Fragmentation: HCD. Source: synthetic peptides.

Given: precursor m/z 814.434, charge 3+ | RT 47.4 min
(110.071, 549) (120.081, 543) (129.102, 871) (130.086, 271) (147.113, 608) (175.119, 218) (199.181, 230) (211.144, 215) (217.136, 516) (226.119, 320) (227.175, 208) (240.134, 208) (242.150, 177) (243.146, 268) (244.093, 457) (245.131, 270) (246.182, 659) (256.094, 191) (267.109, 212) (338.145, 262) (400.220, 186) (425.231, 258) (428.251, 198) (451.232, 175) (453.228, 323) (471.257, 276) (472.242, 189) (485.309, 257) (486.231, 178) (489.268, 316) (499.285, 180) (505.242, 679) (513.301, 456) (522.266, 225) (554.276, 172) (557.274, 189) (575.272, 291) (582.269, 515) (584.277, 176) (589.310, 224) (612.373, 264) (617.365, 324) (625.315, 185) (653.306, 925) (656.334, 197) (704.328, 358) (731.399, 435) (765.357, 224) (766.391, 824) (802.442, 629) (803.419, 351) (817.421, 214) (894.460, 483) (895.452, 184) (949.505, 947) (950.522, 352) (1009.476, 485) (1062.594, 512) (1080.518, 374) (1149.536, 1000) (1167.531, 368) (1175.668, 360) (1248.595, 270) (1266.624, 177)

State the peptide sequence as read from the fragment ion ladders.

The precursor ion (m/z 814.434, charge 3+) has a neutral mass of 2440.280 Da.

y series, C-terminal end first, starting from the mass of water plus a proton (19.018):
y1 147.113: +128.095 = K
y2 246.182: +99.069 = V
y4 489.268: +243.086 = possibly D + Q, or E + N, or G + W (order not shown)
y5 617.365: +128.097 = K
y6 731.399: +114.034 = N
y7 802.442: +71.043 = A
y8 949.505: +147.063 = F
y9 1062.594: +113.089 = L/I
y10 1175.668: +113.074 = L/I
Beyond the last y ion, up to the whole peptide (MH+): 1265.62 = an open gap

b ladder, read from the N-terminal end, beginning with a proton (1.007):
b2 245.131: +244.124 = possibly F + P, or L/I + M (order not shown)
b4 453.228: +208.097 = possibly A + H (order not shown)
b5 582.269: +129.041 = E
b6 653.306: +71.037 = A
b7 766.391: +113.085 = L/I
b8 894.460: +128.069 = Q
b9 1009.476: +115.016 = D
b10 1080.518: +71.042 = A
b12 1266.624: +186.106 = possibly S + V (order not shown)

Sequence with mass gaps: [244.124 Da][208.097 Da]EALQDA[186.106 Da]LLFANK[243.086 Da]VK. Any L could be I.

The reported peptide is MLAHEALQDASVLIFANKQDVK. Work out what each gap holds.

ML weighs 244.125, for the gap of 244.124.
AH weighs 208.096, for the gap of 208.097.
SV weighs 186.100, for the gap of 186.106.
QD weighs 243.086, for the gap of 243.086.
Whole peptide: calculated 2440.278 Da, measured 2440.280.

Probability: 99%
Peak identities: 110.071 (immonium H); 120.081 (immonium F); 129.102 (y1-H2O); 130.086 (y1-NH3); 147.113 (y1); 199.181 (int(LI-CO)); 217.136 (a2); 227.175 (int(LI)); 242.150 (int(LQ)); 243.146 (int(NK)); 244.093 (int(QD)); 245.131 (b2); 246.182 (y2); 267.109 (int(HE)); 338.145 (int(AHE)); 425.231 (a4); 451.232 (int(LAHE)); 453.228 (b4); 471.257 (y4-H2O); 472.242 (y4-NH3); 486.231 (int(NKQD)); 489.268 (y4); 505.242 (b9++); 554.276 (a5); 575.272 (b11-H2O++); 582.269 (b5); 584.277 (b11++); 617.365 (y5); 625.315 (a6); 653.306 (b6); 731.399 (y6); 766.391 (b7); 802.442 (y7); 894.460 (b8); 949.505 (y8); 1009.476 (b9); 1062.594 (y9); 1080.518 (b10); 1149.536 (b11-H2O); 1175.668 (y10); 1248.595 (b12-H2O); 1266.624 (b12)